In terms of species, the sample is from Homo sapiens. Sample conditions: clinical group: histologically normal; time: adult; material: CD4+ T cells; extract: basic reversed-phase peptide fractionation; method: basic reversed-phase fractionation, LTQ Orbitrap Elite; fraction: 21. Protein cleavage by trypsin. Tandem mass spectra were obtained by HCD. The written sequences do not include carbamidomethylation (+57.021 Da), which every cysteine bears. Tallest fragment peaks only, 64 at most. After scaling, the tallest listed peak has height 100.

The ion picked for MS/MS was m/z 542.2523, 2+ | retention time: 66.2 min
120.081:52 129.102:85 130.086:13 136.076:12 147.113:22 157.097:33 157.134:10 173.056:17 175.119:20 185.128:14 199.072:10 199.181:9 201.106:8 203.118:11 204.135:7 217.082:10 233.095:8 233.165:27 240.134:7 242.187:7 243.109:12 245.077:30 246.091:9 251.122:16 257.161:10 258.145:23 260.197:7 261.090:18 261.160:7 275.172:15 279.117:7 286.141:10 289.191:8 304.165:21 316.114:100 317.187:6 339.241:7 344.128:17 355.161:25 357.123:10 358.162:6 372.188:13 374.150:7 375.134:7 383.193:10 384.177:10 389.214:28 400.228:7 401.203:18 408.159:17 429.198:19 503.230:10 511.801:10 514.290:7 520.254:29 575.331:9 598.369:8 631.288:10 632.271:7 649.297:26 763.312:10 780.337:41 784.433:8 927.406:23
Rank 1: [Carbamyl]-LFMEMNQK, probability 99%
Elemental formula: C46H74N12O14S2; Theoretical neutral mass: 1082.4889 Da; Precursor mass error: +1.1 ppm; Precursor neutral mass: 1082.490 Da; Stretches of unproven order: none
Peak labels: 120.081 = imm F, 129.102 = a1, 130.086 = y1-NH3, 147.113 = y1, 157.097 = b1, 233.095 = int(ME-CO), 243.109 = int(NQ), 246.091 = int(MN), 251.122 = int(FM-CO), 257.161 = y2-H2O, 258.145 = y2-NH3, 261.090 = int(ME), 275.172 = y2, 279.117 = int(FM), 304.165 = b2, 357.123 = int(EMN-H2O), 372.188 = y3-NH3, 374.150 = int(MNQ), 375.134 = int(EMN), 389.214 = y3, 408.159 = int(FME), 503.230 = y4-NH3, 520.254 = y4, 631.288 = y5-H2O, 632.271 = y5-NH3, 649.297 = y5, 763.312 = y6-NH3, 780.337 = y6, 927.406 = y7